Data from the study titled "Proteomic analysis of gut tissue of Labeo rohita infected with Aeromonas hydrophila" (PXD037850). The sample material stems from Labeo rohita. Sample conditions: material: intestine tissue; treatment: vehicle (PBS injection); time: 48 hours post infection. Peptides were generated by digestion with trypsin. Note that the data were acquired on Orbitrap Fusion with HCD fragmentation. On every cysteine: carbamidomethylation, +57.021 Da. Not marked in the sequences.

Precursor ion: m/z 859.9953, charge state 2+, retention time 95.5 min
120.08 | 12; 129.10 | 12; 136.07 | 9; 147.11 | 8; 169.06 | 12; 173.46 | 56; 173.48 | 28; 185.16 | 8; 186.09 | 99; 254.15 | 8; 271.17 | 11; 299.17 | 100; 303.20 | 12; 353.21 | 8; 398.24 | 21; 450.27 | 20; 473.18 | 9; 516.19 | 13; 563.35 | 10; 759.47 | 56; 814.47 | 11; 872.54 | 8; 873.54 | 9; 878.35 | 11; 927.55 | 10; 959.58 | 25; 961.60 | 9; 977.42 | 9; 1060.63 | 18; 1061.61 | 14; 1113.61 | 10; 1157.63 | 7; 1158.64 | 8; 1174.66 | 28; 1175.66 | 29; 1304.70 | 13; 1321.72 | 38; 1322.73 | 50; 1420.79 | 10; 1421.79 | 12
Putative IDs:
* ANIVFNTSLPVIFGVK (confidence 0.99)
Elemental formula: C82H131N19O21
Theoretical neutral mass: 1717.9767 Da
Explained intensity: 75%
Bond coverage: 12 of 15
Observed mass: 1717.976 Da
Order taken from the database: A1-N2, P10-V11, G14-V15
Fragment assignments: 147.11: y(1), 303.20: y(3), 450.27: y(4), 563.35: y(5), 759.47: y(7), 872.54: y(8), 959.58: y(9), 1060.63: y(10), 1174.66: y(11), 1321.72: y(12), 1420.79: y(13), 186.09: b(2), 299.17: b(3), 398.24: b(4), 129.10: y(1)-H2O, 1157.63: y(11)-NH3, 1304.70: y(12)-NH3, 169.06: b(2)-NH3, 271.17: a(3), 120.08: immonium F, 873.54: y(8) isotope, 1158.64: y(11)-NH3 isotope, 1175.66: y(11) isotope, 1322.73: y(12) isotope, 1421.79: y(13) isotope